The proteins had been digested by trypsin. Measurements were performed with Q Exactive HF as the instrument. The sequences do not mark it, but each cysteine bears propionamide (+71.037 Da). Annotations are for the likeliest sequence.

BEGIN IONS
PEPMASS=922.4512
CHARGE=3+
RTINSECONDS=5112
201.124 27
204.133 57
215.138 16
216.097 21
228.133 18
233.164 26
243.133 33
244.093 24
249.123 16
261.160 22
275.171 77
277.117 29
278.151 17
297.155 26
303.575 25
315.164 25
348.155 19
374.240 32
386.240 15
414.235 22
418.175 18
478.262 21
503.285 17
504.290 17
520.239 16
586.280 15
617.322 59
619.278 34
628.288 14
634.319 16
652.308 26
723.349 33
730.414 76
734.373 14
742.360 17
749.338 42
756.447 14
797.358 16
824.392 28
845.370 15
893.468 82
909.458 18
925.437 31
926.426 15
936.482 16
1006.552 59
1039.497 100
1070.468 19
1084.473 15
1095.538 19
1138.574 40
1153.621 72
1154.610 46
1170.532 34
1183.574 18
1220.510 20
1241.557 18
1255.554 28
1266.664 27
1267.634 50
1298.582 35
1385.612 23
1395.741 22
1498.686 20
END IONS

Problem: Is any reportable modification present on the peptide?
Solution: No modifications to list.

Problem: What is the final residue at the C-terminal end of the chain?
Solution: K (lysine).

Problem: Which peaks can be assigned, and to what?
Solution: [(278.15, "y2 +MK"), (478.26, "y4 +SL"), (652.31, "y5 +C"), (723.35, "y6 +A"), (824.39, "y7 +T"), (925.44, "y8 +T"), (1039.50, "y9 +N"), (520.24, "y9 2+"), (1170.53, "y10 +M"), (1241.56, "y11 +A"), (1298.58, "y12 +G"), (1385.61, "y13 +S"), (1498.69, "y14 +L"), (277.12, "b2 +FE"), (348.16, "b3 +A"), (926.43, "b9"), (1138.57, "b11 +LV"), (1267.63, "b12 +E"), (634.32, "b12 2+"), (734.37, "b14 2+ +LS"), (249.12, "a2"), (216.10, "int. SGA"), (418.18, "int. AMNT")]

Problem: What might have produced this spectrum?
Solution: FEALAAHDALVELSGAMNTTACSLMK [secure]

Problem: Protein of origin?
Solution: Fumarate hydratase, mitochondrial (FH, Q148D3), residues 312 to 337.

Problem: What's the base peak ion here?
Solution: m/z 1039.497 is y9: the last 9 residues (NTTACSLMK), charge 1+.